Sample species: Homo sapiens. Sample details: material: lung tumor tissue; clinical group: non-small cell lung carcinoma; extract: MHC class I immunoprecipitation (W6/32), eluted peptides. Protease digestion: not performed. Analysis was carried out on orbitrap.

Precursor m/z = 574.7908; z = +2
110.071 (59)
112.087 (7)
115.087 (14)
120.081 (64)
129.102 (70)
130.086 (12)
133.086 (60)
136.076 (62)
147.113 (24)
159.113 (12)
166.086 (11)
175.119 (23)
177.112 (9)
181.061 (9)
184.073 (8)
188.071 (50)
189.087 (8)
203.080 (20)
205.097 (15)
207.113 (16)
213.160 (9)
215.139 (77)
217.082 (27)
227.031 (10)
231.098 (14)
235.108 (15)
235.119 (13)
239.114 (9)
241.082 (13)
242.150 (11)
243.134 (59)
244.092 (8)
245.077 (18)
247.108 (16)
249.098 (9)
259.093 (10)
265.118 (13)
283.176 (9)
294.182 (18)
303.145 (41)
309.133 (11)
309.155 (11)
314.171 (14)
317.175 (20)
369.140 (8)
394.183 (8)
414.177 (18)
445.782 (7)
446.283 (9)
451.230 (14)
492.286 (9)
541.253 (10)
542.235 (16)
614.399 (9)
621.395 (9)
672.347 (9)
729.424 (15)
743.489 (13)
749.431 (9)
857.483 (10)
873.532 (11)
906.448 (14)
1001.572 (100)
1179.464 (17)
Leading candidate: LEAYIQQHF
Reliability: 99%
Next best: none found
Modifications: none | Error: +0.7 ppm | Matched intensity: 35% | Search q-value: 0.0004 | Species: Homo sapiens | Residues whose order the peaks leave open: L1-E2, I5-Q7
Labelled peaks:
  110.07 imm(H)
  120.08 imm(F)
  136.08 imm(Y)
  166.09 y(1)+
  215.14 a(2)+
  243.13 b(2)+
  303.15 y(2)+
  314.17 b(3)+
  394.18 int(QQH)
  414.18 y(3)-NH3+
  541.25 y(4)-H2O+
  542.24 y(4)-NH3+
  672.35 y(5)+
  906.45 y(7)+